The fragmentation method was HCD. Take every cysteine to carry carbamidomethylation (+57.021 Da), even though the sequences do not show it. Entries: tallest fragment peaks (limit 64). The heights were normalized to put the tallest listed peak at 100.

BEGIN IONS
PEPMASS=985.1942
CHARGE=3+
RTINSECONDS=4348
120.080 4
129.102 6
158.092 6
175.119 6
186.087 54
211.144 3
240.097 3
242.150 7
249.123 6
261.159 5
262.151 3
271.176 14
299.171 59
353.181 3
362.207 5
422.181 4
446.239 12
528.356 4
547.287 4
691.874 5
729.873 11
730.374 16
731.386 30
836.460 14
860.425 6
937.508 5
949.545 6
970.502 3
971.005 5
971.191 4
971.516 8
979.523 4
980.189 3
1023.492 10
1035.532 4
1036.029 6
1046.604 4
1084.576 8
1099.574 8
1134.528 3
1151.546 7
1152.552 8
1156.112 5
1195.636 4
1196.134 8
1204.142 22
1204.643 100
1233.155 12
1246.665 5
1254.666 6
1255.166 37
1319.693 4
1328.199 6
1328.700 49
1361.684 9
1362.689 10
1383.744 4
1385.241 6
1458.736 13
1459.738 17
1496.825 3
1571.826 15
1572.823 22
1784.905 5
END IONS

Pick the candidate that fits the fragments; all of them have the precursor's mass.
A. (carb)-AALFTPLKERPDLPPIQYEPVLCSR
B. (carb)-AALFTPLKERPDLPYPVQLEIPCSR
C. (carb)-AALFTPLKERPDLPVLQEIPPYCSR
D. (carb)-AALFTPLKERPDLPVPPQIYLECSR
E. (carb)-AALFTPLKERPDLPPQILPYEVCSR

(carb)-AALFTPLKERPDLPPIQYEPVLCSR, choice A.

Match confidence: 0.99
Assigned peaks:
299.17,b3
186.09,b2
731.39,y6
1572.82,y13 iso1
1204.14,y20 2+
1459.74,y12 iso1
730.37,y12 2+ iso1
1571.83,y13
271.18,a3
836.46,b15-H2O 2+
1458.74,y12
446.24,b4
729.87,y12 2+
1362.69,y11 iso1
1023.49,y8
1361.68,y11
1152.55,y9 iso1
1196.13,y20-NH3 2+ iso1
1151.55,y9
242.15,internal IQ
249.12,internal FT
860.43,y7
1254.67,y21 2+
175.12,y1
1328.20,y22 2+
158.09,a2
691.87,b12 2+
971.01,y16 2+ iso1
261.16,internal LF
362.21,internal LFT
120.08,immonium F
1195.64,y20-NH3 2+
1319.69,y22-NH3 2+
547.29,b5
422.18,y3
979.52,precursor-NH3 3+
970.50,y16 2+
262.15,y2
211.14,internal PL
1134.53,y9-NH3